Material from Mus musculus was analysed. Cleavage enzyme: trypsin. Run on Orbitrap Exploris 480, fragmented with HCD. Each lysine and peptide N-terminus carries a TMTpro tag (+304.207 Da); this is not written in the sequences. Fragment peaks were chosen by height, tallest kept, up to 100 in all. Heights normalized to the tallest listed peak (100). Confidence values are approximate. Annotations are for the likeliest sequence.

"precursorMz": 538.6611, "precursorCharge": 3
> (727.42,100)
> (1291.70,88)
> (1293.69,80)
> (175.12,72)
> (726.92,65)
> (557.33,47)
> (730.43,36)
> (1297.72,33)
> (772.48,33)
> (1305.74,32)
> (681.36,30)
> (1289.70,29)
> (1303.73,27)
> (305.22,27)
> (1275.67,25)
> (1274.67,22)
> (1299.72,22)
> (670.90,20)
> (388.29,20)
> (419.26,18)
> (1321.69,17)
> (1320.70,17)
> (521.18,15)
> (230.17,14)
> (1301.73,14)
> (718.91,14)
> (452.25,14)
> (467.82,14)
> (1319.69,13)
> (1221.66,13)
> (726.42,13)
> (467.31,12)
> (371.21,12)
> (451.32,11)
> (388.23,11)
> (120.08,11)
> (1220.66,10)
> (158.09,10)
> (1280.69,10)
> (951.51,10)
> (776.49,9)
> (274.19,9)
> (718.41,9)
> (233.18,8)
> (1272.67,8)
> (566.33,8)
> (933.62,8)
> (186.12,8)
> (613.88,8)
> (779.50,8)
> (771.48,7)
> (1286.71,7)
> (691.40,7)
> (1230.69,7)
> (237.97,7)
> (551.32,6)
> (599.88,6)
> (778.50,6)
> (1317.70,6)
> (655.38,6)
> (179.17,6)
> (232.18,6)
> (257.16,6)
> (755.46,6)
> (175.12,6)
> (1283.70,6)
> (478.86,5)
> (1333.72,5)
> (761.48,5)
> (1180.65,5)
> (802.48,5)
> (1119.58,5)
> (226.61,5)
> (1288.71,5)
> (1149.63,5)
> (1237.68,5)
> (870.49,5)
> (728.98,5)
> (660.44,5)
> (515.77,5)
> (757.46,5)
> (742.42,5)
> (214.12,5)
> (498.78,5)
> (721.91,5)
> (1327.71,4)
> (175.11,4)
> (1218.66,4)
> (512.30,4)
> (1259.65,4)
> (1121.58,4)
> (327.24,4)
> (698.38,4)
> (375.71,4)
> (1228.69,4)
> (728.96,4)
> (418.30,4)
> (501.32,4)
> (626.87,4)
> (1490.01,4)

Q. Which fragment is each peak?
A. y1 +R 175.12 | y2 +V 274.19 | y3 +N 388.23 | y4 +L 501.32 | y5 +K 933.62 | y5(2+) 467.31 | b1 +N 419.26 | b2 +F 566.33 | b3 +D 681.36 | b4(2+) +K 557.33 | b5(2+) +L 613.88 | b6(2+) +N 670.90 | y1-NH3 158.09 | y2-NH3 257.16 | y3-NH3 371.21 | int KLN 660.44 | imm(F) 120.08 | whole tag 305.22 | y5(2+) 13C 467.82

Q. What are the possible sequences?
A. {"NFDKLNVR": 0.99}

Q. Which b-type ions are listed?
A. b1, b2, b3, b4, b5 and b6.

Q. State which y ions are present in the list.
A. y1, y2, y3, y4 and y5.